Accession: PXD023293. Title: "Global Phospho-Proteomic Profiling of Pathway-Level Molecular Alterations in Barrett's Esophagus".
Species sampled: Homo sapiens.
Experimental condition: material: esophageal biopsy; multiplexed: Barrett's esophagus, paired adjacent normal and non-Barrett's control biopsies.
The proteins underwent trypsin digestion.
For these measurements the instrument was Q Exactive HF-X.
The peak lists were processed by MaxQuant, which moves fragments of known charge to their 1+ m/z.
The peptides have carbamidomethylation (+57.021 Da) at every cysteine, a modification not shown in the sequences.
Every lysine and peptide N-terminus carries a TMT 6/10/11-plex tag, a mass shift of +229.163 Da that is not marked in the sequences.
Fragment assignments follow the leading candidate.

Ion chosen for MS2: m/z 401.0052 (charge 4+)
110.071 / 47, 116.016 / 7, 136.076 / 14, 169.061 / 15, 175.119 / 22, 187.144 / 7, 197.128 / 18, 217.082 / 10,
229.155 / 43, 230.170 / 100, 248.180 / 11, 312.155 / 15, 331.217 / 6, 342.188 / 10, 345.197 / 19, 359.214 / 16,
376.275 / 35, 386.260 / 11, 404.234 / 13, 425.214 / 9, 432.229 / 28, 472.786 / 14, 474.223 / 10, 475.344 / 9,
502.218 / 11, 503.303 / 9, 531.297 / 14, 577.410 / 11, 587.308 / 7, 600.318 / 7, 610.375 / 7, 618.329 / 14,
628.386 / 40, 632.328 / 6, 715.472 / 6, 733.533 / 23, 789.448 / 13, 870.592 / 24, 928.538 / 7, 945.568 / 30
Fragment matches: 376.275 (y(1)), 733.533 (y(2)), 870.592 (y(3)), 345.197 (b(1)), 432.229 (b(2)), 531.297 (b(3)), 618.329 (b(4)), 600.318 (b(4)-H2O), 404.234 (a(2)), 503.303 (a(3)), 110.071 (immonium H), 230.170 (intact tag)
First choice: DSVSLHKK (0.99)
Mods: only the fixed ones | Elemental formula: C63[13C]12H128N15[15N]3O19 | Theoretical neutral mass: 1599.9917 Da | Mass error: +0.0 ppm | Matched intensity: 47% | Bonds covered: 7 of 7 | Protein match: Ubiquitin carboxyl-terminal hydrolase 24 (USP24, Q9UPU5) | Residues: 861-868 | Organism: Homo sapiens | Neutral mass: 1599.992 Da | Order taken from the database: none